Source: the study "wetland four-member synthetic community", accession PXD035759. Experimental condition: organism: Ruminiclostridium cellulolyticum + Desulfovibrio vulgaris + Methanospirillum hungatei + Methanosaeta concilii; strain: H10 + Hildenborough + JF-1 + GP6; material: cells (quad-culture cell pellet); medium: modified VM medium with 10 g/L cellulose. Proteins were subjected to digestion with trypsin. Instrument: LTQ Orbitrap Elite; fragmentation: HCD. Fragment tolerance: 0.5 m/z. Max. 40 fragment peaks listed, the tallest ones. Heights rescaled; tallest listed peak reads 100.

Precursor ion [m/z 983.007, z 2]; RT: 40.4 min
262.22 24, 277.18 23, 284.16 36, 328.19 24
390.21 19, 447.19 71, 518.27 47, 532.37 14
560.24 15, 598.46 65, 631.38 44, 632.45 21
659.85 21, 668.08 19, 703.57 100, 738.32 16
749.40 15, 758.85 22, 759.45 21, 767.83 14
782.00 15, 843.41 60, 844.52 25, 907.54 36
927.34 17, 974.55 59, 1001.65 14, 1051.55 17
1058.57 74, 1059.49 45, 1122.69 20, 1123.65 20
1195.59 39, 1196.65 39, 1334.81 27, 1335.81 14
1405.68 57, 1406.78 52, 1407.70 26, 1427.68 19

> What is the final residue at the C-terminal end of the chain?
Lysine, written K.

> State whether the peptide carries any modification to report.
None to report.

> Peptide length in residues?
Length: 19 residues.

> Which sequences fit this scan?
- LGLFEPIHGSAPDIAGQDK (0.99)

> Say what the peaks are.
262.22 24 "y2", 277.18 23 "unassigned", 284.16 36 "b3", 328.19 24 "unassigned"
390.21 19 "y3", 447.19 71 "y4", 518.27 47 "y5", 532.37 14 "a5"
560.24 15 "b5", 598.46 65 "y12 2+", 631.38 44 "y6", 632.45 21 "y6 isotope"
659.85 21 "unassigned", 668.08 19 "b13 2+", 703.57 100 "y14 2+", 738.32 16 "unassigned"
749.40 15 "unassigned", 758.85 22 "y15-H2O 2+", 759.45 21 "unassigned", 767.83 14 "y15 2+"
782.00 15 "unassigned", 843.41 60 "y8", 844.52 25 "y8 isotope", 907.54 36 "b8"
927.34 17 "unassigned", 974.55 59 "unassigned", 1001.65 14 "y10", 1051.55 17 "b10"
1058.57 74 "y11", 1059.49 45 "y11 isotope", 1122.69 20 "b11", 1123.65 20 "unassigned"
1195.59 39 "y12", 1196.65 39 "unassigned", 1334.81 27 "b13", 1335.81 14 "b13 isotope"
1405.68 57 "y14", 1406.78 52 "y14 isotope", 1407.70 26 "unassigned", 1427.68 19 "unassigned"

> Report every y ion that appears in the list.
y2, y3, y4, y5, y6, y8, y10, y11, y12, y14 and y15.

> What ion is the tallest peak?
Peak m/z 703.57 -> y14 2+: the last 14 residues (PIHGSAPDIAGQDK), charge 2+.

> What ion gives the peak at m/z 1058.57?
The peak at m/z 1058.57 is the ion y11, which here means the last 11 residues (GSAPDIAGQDK), charge 1+.